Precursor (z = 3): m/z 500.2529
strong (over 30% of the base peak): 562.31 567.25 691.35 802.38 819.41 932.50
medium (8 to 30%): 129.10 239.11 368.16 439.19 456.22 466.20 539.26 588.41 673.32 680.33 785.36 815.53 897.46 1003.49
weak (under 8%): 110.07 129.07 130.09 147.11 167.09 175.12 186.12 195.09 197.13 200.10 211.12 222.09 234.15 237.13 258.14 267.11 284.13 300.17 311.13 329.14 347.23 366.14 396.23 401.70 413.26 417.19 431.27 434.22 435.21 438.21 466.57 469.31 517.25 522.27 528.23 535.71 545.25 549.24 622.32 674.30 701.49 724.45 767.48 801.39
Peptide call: THEAQIQEMRQK (99%)
Modified residues: none; Chemical formula: C61H103N21O21S; Calculated mass: 1497.7358 Da; Precursor mass error: +0.7 ppm; Backbone bonds with an ion: 10 of 11; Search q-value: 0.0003; Precursor neutral mass: 1497.737 Da
Matched peaks:
110.07	imm H
129.10	y1-H2O
130.09	y1-NH3
147.11	y1
200.10	int AQ
211.12	a2
239.11	b2
258.14	y2-NH3
267.11	int HE
284.13	b5++
311.13	int EAQ-H2O
329.14	int EAQ
368.16	b3
401.70	y6-NH3++
417.19	int EMR
431.27	y3
439.19	b4
466.20	int HEAQ
466.57	y11+++
522.27	y8-NH3++
539.26	a5
549.24	b5-H2O
562.31	y4
567.25	b5
622.32	y10-NH3++
680.33	b6
691.35	y5
802.38	y6-NH3
819.41	y6
932.50	y7

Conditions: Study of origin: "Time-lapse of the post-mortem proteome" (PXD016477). The biological source of the sample is Mus musculus. Sample details: strain: CBB6F1; material: mandible (dentary); genotype: wild type; treatment: post-mortem at 21 °C; time: 24 h post-mortem. Proteins were proteolysed with trypsin. The spectra were recorded on Q Exactive.